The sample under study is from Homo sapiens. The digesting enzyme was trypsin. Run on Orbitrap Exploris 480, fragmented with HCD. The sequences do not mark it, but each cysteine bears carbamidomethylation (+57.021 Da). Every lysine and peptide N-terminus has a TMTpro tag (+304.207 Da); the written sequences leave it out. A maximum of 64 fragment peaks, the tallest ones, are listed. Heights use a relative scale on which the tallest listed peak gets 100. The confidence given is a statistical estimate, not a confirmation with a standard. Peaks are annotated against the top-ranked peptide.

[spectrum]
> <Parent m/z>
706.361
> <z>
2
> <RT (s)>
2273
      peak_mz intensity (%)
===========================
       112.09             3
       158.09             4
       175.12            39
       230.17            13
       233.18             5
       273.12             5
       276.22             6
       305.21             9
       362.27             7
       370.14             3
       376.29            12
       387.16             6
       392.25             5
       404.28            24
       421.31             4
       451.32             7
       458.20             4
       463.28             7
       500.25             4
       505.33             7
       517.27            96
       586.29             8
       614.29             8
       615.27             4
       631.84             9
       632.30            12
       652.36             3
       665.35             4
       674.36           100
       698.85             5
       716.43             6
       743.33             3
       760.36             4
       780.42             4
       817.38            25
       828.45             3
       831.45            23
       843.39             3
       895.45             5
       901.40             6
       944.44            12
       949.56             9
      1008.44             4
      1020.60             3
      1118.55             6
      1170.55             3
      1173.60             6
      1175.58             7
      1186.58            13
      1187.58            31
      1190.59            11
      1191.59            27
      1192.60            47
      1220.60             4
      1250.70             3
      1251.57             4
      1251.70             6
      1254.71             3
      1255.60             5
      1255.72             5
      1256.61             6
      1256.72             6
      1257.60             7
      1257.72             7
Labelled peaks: y_1 +R = 175.12 | y_4 +LND = 517.27 | y_5 +N[Deamidated] = 632.30 | y_6 +Q = 760.36 | y_8 +TM[Oxidation] = 1008.44 | b_1 +V = 404.28 | b_2 +T = 505.33 | b_3 +M[Oxidation] = 652.36 | b_4 +Q = 780.42 | b_5 +N[Deamidated] = 895.45 | y_1-NH3 = 158.09 | y_2-NH3 = 273.12 | y_3-NH3 = 387.16 | y_4-NH3 = 500.25 | y_5-H2O = 614.29 | y_5-NH3 = 615.27 | y_6-NH3 = 743.33 | y_7-CH4SO = 843.39 | y_8-CH4SO = 944.44 | b_4-CH4SO = 716.43 | b_5-CH4SO = 831.45 | a_1 = 376.29 | parent-CH4SO++ = 674.36 | R-NH3 immonium = 112.09 | tag ion = 305.21
Candidate: VTM[Oxidation]QN[Deamidated]LNDR
Confidence in the match: 0.99
Modifications: oxidation on M3 and deamidation on N5
Elemental formula: C51[13C]7H99N15[15N]2O21S
Bonds covered: 6 of 8
Precursor neutral mass: 1410.707 Da
Order taken from the database: L6-D8